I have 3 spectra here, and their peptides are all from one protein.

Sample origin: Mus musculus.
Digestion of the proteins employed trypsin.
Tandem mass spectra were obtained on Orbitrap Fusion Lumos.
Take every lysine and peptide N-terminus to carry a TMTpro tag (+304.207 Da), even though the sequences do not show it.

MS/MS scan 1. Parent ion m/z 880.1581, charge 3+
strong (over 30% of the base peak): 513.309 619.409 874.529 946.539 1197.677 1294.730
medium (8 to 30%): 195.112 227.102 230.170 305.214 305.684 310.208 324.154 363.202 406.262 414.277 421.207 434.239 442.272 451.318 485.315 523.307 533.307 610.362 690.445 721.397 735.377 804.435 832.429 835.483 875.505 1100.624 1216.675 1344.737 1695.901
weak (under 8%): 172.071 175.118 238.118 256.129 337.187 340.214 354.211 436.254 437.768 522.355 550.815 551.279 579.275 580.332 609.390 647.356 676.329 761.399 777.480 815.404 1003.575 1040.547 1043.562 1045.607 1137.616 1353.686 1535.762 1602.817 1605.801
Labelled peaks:
- 451.318: y1 +K
- 522.355: y2 +A
- 619.409: y3 +P
- 310.208: y3^2
- 690.445: y4 +A
- 777.480: y5 +S
- 874.529: y6 +P
- 437.768: y6^2
- 1003.575: y7 +E
- 1100.624: y8 +P
- 550.815: y8^2
- 1197.677: y9 +P
- 1294.730: y10 +P
- 442.272: b1 +H
- 513.309: b2 +A
- 610.362: b3 +P
- 305.684: b3^2
- 354.211: b4^2 +P
- 875.505: b6 +PA
- 946.539: b7 +A
- 1045.607: b8 +V
- 523.307: b8^2
- 580.332: b9^2 +N
- 1216.675: b10 +G
- 1344.737: b11 +Q
- 721.397: b12^2 +P
- 414.277: a1
- 485.315: a2
- 172.071: int NG
- 195.112: int PP
- 227.102: int PE
- 238.118: int PSA-H2O
- 256.129: int PSA
- 324.154: int PPE
- 337.187: int PPAA
- 363.202: int APPP
- 421.207: int PPPE
- 434.239: int PPPAA
- 436.254: int PPAAV
- 533.307: int PPPAAV
- 579.275: int PPEPSA
- 305.214: intact tag
Likeliest peptide: HAPPPAAVNGQPPPEPSAPAK
Posterior probability: 99%

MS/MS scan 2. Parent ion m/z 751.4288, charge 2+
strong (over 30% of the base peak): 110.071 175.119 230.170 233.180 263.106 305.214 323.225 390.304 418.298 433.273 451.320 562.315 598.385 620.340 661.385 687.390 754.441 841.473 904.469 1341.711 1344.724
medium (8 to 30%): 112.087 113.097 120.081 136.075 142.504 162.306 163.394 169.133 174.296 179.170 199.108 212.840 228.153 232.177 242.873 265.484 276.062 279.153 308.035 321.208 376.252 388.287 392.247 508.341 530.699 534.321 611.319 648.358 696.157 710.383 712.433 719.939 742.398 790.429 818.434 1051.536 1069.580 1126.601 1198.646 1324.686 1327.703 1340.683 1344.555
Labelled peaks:
- 451.320: y1 +K
- 598.385: y2 +F
- 712.433: y3 +N
- 841.473: y4 +E
- 1069.580: y6 +EV
- 433.273: b1 +Q
- 562.315: b2 +E
- 661.385: b3 +V
- 790.429: b4 +E
- 904.469: b5 +N
- 1051.536: b6 +F
- 534.321: a2
- 120.081: Imm-F
- 305.214: intact tag
Likeliest peptide: QEVENFK
Posterior probability: 99%

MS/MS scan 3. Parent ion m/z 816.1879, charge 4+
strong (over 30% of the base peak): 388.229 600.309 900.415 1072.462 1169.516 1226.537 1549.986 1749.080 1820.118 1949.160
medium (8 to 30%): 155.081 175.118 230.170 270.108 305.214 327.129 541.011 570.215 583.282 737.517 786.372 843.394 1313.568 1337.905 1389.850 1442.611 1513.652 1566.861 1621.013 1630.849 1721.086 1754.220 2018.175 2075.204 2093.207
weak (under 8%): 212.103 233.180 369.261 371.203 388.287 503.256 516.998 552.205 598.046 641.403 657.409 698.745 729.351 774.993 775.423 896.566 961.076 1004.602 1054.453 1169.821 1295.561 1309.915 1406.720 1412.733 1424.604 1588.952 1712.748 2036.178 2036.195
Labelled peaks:
- 175.118: y1 +R
- 388.229: y4 +GGV
- 503.256: y5 +D
- 600.309: y6 +P
- 729.351: y7 +E
- 786.372: y8 +G
- 843.394: y9 +G
- 900.415: y10 +G
- 1072.462: y12 +GD
- 1169.516: y13 +P
- 1226.537: y14 +G
- 1313.568: y15 +S
- 1442.611: y16 +E
- 1513.652: y17 +A
- 1712.748: y19 +AQ
- 737.517: b1 +K
- 369.261: b1^2
- 1169.821: b2 +K
- 1337.905: b4 +PA
- 1549.986: b6 +PD
- 1621.013: b7 +A
- 541.011: b7^3
- 1749.080: b8 +Q
- 1820.118: b9 +A
- 1949.160: b10 +E
- 2036.195: b11 +S
- 2093.207: b12 +G
- 371.203: y4-NH3
- 583.282: y6-NH3
- 1054.453: y12-H2O
- 1295.561: y15-H2O
- 1424.604: y16-H2O
- 2018.175: b11-H2O
- 2075.204: b12-H2O
- 1309.915: a4
- 1721.086: a8
- 155.081: int GP
- 212.103: int GPG
- 270.108: int PGD
- 327.129: int GPGD
- 305.214: intact tag
Likeliest peptide: KKPAPDAQAESGPGDGGGEPDGGVR
Posterior probability: 99%

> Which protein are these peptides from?
La-related protein 1 (Larp1, Q6ZQ58).

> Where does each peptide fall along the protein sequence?
KKPAPDAQAESGPGDGGGEPDGGVR (26-50), HAPPPAAVNGQPPPEPSAPAK (105-125), QEVENFK (681-687).

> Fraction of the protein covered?
5% (53 of 1072 residues).